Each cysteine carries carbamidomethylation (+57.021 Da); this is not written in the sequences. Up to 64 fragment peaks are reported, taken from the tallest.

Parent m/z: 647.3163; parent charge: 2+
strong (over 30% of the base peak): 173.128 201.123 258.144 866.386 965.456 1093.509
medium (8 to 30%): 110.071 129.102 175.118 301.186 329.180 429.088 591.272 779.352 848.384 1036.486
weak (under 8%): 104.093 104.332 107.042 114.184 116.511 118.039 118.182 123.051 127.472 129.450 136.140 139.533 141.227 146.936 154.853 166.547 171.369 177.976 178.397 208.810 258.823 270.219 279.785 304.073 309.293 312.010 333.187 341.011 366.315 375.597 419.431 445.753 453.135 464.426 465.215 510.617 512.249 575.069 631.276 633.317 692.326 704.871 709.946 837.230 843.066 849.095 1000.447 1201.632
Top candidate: SLGAVSSTEEASR
Probability: 99%
Lower-ranked matches: none close
Theoretical neutral mass: 1292.6208 Da
Backbone bonds with an ion: 9 of 12
Taxon: Homo sapiens
Residues the ladder does not order: S1-L2, A11-S12
Marked peaks:
175.118 y1+ +R
333.187 y3+ +AS
591.272 y5+ +EE
692.326 y6+ +T
779.352 y7+ +S
866.386 y8+ +S
965.456 y9+ +V
1036.486 y10+ +A
1093.509 y11+ +G
201.123 b2+ +SL
258.144 b3+ +G
329.180 b4+ +A
173.128 a2+
301.186 a4+

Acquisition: The sample is from Homo sapiens. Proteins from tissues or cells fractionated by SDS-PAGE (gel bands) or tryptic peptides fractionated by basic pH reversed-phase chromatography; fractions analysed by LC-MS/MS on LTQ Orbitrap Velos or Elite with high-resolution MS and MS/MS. Recorded for this sample: clinical group: histologically normal; time: adult; material: kidney; extract: SDS-PAGE gel protein fractionation; method: gel fractionation, LTQ Orbitrap Velos; fraction: 01. Fragmentation method: HCD.